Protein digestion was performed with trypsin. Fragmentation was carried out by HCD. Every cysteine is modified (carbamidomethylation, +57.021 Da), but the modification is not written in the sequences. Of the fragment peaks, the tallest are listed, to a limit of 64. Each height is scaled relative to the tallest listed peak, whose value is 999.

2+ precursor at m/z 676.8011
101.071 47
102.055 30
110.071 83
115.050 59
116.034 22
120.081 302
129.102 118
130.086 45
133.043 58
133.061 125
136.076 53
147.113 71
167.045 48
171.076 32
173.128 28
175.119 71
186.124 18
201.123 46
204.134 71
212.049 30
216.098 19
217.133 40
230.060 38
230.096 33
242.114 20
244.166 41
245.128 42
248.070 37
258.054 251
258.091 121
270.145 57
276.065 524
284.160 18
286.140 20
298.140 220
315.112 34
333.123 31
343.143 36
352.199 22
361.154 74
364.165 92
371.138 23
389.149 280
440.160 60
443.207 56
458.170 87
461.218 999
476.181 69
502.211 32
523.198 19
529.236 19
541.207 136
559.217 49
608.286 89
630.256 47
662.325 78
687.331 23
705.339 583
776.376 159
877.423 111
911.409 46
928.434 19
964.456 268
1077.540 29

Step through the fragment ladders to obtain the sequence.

With m/z 676.8011 and charge 2+, the precursor has a neutral mass of 1351.588 Da.

y ladder (C-terminus first), start = water + proton (19.018):
y1 147.113: +128.095 = K
y2 204.134: +57.021 = G
y3 364.165: +160.031 = C(+57.02)
y4 461.218: +97.053 = P
y5 608.286: +147.068 = F
y6 705.339: +97.053 = P
y7 776.376: +71.037 = A
y8 877.423: +101.047 = T
y9 964.456: +87.033 = S
y10 1077.540: +113.084 = L/I
What remains between the final y ion and the whole peptide (MH+)? 275.05 = a gap, perhaps C(+57.02) + D

b-ion ladder, read starting at the N-terminus, from a single proton (1.007):
b1 116.034: +115.027 = possibly D
b2 276.065: +160.031 = C(+57.02)
b3 389.149: +113.084 = L/I
b4 476.181: +87.032 = S

That gives [115.027 Da]CLSTAPFPCGK; these steps do not settle the rest. L stands for leucine or isoleucine, which have the same mass.

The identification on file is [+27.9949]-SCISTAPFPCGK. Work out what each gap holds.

115.027: [+27.9949]-S, 115.027 by calculation
Calculated mass 1351.590 Da; observed 1351.588 Da.

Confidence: highly likely
Labelled peaks: 147.113: y(1), 204.134: y(2), 364.165: y(3), 461.218: y(4), 608.286: y(5), 705.339: y(6), 776.376: y(7), 877.423: y(8), 964.456: y(9), 1077.540: y(10), 116.034: b(1), 276.065: b(2), 389.149: b(3), 476.181: b(4), 129.102: y(1)-H2O, 130.086: y(1)-NH3, 186.124: y(2)-H2O, 443.207: y(4)-H2O, 258.054: b(2)-H2O, 371.138: b(3)-H2O, 458.170: b(4)-H2O, 559.217: b(5)-H2O, 630.256: b(6)-H2O, 248.070: a(2), 361.154: a(3), 173.128: int(IS-CO), 201.123: int(IS), 217.133: int(PF-CO), 230.096: int(PC-CO), 245.128: int(PF), 258.091: int(PC), 270.145: int(TAP), 315.112: int(PCG), 502.211: int(PFPC), 120.081: imm. F, 133.043: imm. C(cam)